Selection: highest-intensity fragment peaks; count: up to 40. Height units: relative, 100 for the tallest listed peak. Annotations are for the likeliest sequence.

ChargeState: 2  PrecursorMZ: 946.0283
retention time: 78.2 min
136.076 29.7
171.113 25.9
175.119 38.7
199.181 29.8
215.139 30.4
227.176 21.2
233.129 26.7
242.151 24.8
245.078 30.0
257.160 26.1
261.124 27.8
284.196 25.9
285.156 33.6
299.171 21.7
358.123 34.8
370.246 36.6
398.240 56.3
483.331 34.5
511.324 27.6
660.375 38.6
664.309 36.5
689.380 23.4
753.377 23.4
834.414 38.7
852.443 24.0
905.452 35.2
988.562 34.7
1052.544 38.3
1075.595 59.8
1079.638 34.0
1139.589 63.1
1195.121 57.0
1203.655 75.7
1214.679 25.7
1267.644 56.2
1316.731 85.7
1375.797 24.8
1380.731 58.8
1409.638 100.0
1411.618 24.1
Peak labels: 1316.731 (y12-CH4SO) | 1203.655 (y11-CH4SO) | 1139.589 (y10) | 1075.595 (y10-CH4SO) | 1380.731 (y12) | 398.240 (int(GVLQ)) | 1267.644 (y11) | 175.119 (y1) | 988.562 (y9-CH4SO) | 483.331 (a6) | 285.156 (int(VQG)) | 199.181 (a2) | 511.324 (b6) | 284.196 (b3) | 242.151 (int(LGA)) | 852.443 (y7) | 753.377 (y6) | 299.171 (int(LGAG)) | 227.176 (b2)
Ranking:
1. ILGAGVLQSSLVQGM(ox)VFR, 99%
PTMs: oxidation on M15; Theoretical neutral mass: 1890.0397 Da; Precursor error: +1.2 ppm; Intensity explained: 52%; Species: Dreissena polymorpha

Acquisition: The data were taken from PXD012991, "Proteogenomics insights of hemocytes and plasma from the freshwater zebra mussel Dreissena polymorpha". Organism(s): Dreissena polymorpha. Proteolysis: trypsin. MS used: Q Exactive.